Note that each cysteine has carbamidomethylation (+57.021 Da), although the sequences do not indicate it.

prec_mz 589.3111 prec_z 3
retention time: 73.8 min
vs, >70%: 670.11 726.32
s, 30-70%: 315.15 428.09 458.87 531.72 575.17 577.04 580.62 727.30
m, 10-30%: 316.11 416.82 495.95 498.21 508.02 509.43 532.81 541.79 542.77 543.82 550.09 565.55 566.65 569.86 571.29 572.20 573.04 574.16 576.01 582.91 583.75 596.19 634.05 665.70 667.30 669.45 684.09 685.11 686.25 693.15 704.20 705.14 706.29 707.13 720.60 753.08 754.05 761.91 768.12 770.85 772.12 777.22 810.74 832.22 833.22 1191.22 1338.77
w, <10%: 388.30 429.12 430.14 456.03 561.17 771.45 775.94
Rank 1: VIGWEVSYGAEFLPAK
Match confidence: 0.99
Other contenders: none found
Formula: C85H124N18O23 | Monoisotopic mass: 1764.9087 Da | Precursor mass error: +1.6 ppm | Share of listed intensity explained: 48% | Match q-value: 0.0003 | Stretches of unproven order: V1-I2, G3-W4, E5-V6, P14-A15
Explained peaks: y3 (315.15), y7++ (388.30), y8++ (416.82), y4 (428.09), y4 M+1 (429.12), b4 (456.03), b8-H2O++ (458.87), b9++ (495.95), y9++ (498.21), b10++ (531.72), y10++ (541.79), y5 (575.17), y5 M+1 (576.01), b11++ (596.19), b12++ (670.11), b6 (684.09), y6 (704.20), b13++ (726.32), y14++ (777.22), b15++ (810.74), y8 (832.22), y8 M+1 (833.22), b11 (1191.22)

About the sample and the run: The digestion used trypsin. The fragments were produced by CID. Fragment m/z values are accurate only to about 0.5.